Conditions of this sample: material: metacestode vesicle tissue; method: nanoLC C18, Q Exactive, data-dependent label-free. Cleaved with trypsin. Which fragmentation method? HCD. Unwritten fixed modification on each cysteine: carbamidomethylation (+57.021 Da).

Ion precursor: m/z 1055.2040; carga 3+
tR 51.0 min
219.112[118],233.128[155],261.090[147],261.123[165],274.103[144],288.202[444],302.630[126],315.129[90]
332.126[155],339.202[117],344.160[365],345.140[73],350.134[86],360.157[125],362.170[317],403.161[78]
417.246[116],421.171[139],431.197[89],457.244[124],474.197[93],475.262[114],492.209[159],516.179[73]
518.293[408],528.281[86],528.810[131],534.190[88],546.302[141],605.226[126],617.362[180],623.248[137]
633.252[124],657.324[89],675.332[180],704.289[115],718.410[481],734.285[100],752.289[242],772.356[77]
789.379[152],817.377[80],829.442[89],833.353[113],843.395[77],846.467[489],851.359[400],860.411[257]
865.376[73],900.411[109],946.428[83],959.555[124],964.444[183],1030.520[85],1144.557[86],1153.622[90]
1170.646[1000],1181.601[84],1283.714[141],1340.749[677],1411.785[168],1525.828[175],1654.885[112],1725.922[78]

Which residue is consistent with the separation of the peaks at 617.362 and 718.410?
Observed 101.048, residue mass 101.048, matched to threonine (T).

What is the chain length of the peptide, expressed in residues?
Length: 29 residues.

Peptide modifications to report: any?
No.

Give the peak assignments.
{"y2 +LR": 288.20, "y3 +E": 417.25, "y4 +T": 518.29, "y5 +V": 617.36, "y6 +T": 718.41, "y7 +Q": 846.47, "y8 +I": 959.56, "y9++ +P": 528.81, "y10 +N": 1170.65, "y11 +L": 1283.71, "y12 +G": 1340.75, "y13 +A": 1411.79, "y14 +N": 1525.83, "y15 +E": 1654.89, "y16 +A": 1725.92, "b2 +AF": 219.11, "b4 +SD": 421.17, "b5 +A": 492.21, "b6 +M": 623.25, "b7 +E": 752.29, "b8 +V": 851.36, "b9 +I": 964.44, "y7-NH3": 829.44, "y10-NH3": 1153.62, "b4-H2O": 403.16, "b5-H2O": 474.20, "b7-H2O": 734.29, "b8-H2O": 833.35, "b9-H2O": 946.43, "internal PY-CO": 233.13, "internal ME": 261.09, "internal PY": 261.12, "internal SDA": 274.10, "internal AEN": 315.13, "internal AME": 332.13, "internal PIQ": 339.20, "internal PYT-H2O": 344.16, "internal FSD": 350.13, "internal MEV": 360.16, "internal PYT": 362.17, "internal AMEV": 431.20, "internal PYTLAE": 675.33}

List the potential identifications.
AFSDAMEVIPYTLAENAGLNPIQTVTELR (very high)

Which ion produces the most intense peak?
Ion y10 is the peak at m/z 1170.646: the last 10 residues (NPIQTVTELR), charge 1+.